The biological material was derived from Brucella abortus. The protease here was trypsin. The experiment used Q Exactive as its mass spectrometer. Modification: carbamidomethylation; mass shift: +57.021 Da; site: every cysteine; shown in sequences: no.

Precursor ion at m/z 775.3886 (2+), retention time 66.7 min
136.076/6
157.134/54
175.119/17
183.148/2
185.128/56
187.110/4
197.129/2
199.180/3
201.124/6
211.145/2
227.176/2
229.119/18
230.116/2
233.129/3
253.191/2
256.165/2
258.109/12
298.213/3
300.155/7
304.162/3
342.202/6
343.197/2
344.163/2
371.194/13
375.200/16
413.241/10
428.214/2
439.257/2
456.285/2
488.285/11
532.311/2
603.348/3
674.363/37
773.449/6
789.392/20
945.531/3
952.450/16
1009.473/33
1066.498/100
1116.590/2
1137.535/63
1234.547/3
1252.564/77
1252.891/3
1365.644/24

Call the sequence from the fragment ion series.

The precursor, m/z 775.3886 with charge state 2+, has neutral mass 1548.763 Da.

Reading the y ions from the C-terminus, with water plus a proton (19.018) as the start:
y1 175.119: +156.101 = R
y2 304.162: +129.043 = E
y3 375.200: +71.038 = A
y4 488.285: +113.085 = L/I
y5 674.363: +186.078 = W
y6 789.392: +115.029 = D
y7 952.450: +163.058 = Y
y8 1009.473: +57.023 = G
y9 1066.498: +57.025 = G
y10 1137.535: +71.037 = A
y11 1252.564: +115.029 = D
y12 1365.644: +113.080 = L/I
Difference between MH+ and the last y ion: 184.13 = possibly A + L/I

Reading the b ions from the N-terminus, with a proton (1.007) as the start:
b2 185.128: +184.121 = possibly A + L/I
b3 298.213: +113.085 = L/I
b4 413.241: +115.028 = D

Putting the steps together: [184.121 Da]LDAGGYDWLAER. This is not a full sequence. Any L could be I.

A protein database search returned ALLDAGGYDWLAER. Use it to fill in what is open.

AL weighs 184.121, for the gap of 184.121.
Total: 1548.757 Da calculated, 1548.763 Da from the precursor.

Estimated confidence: 99%
Identified fragments: immonium Y (136.076), a2 (157.134), y1 (175.119), b2 (185.128), LL-CO internal (199.180), LD-CO internal (201.124), LL internal (227.176), LD internal (229.119), b3 (298.213), LDA internal (300.155), y2 (304.162), LLD internal (342.202), y3 (375.200), b4 (413.241), y4 (488.285), y5 (674.363), y6 (789.392), y7 (952.450), y8 (1009.473), y9 (1066.498), y10 (1137.535), y11-H2O (1234.547), y11 (1252.564), y12 (1365.644)